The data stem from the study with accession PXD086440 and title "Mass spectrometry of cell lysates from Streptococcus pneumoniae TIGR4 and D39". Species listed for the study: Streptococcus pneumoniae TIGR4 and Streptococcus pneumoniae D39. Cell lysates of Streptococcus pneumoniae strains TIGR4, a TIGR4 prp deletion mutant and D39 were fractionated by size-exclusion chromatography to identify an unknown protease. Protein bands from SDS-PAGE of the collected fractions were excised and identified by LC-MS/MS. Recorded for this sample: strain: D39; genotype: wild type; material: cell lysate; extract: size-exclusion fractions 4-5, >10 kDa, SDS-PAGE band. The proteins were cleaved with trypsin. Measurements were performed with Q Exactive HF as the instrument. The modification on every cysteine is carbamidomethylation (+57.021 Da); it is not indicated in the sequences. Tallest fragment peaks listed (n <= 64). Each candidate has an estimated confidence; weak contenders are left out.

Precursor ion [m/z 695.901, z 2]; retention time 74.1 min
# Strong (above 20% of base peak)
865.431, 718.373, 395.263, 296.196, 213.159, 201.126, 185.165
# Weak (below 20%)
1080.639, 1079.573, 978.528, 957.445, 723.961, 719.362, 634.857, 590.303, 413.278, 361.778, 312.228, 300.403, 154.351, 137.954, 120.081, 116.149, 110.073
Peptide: VIVTIFGASGDLAK
Confidence: 0.90
Lower-ranked matches: n/a
Modifications: none
Theoretical neutral mass: 1389.7868 Da
Explained intensity: 69%
Bonds covered: 5 of 13
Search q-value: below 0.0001
What each peak is:
120.081  imm F
185.165  a(2)
201.126  y(2)-NH3
213.159  b(2)
312.228  b(3)
395.263  b(4)-H2O
413.278  b(4)
718.373  y(8)
865.431  y(9)
978.528  y(10)
1079.573  y(11)